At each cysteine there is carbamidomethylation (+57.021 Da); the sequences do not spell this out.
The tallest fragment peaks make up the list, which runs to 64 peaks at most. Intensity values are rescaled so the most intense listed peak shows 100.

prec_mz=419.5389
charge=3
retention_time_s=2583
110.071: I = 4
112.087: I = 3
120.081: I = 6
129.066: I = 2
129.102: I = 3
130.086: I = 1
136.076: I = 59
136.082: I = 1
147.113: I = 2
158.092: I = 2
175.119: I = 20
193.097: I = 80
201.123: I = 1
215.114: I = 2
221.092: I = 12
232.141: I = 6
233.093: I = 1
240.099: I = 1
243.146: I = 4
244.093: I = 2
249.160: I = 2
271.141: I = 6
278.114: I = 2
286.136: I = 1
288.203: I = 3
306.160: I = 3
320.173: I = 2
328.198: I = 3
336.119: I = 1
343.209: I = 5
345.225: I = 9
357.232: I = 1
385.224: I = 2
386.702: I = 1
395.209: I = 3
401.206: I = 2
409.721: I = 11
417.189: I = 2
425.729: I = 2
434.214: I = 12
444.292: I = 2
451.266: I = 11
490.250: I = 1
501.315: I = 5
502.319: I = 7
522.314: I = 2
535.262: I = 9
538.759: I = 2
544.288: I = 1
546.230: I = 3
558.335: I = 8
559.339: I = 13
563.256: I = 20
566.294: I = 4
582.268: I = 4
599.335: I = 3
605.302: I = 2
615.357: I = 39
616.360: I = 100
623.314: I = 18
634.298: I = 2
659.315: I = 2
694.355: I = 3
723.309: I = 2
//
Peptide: RYNEAGDYLR
Conf.: 0.99
PTMs: none
Molecular formula: C54H81N17O18
Calculated monoisotopic mass: 1255.5945 Da
Explained intensity: 32%
Bond coverage: 8 of 9
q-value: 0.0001
Organism: Dehalobacter restrictus
Precursor neutral mass: 1255.595 Da
Peak labels:
ion	m/z
imm. R-NH3	112.087
imm. Y	136.076
y1-NH3	158.092
y1	175.119
internal-AGD	244.093
y2	288.203
b2	320.173
internal-GDY	336.119
b3-NH3	417.189
b3	434.214
y3	451.266
a4	535.262
b4-NH3	546.230
b4	563.256
y4	566.294
y5-H2O	605.302
y5	623.314
b5	634.298
y6	694.355
Likely co-fragmented peptide: GYGGGVIGR, charge 2, m/z 418.23; its peaks: b2 221.092, y2 232.141, b3 278.114, y3 345.225, y4 444.292, y5 501.315, y6 558.335, y7 615.357

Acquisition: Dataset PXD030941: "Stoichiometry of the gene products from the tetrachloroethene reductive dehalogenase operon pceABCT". The sample was sourced from Dehalobacter restrictus. Digestion: trypsin. Instrument: Orbitrap Exploris 480, HCD.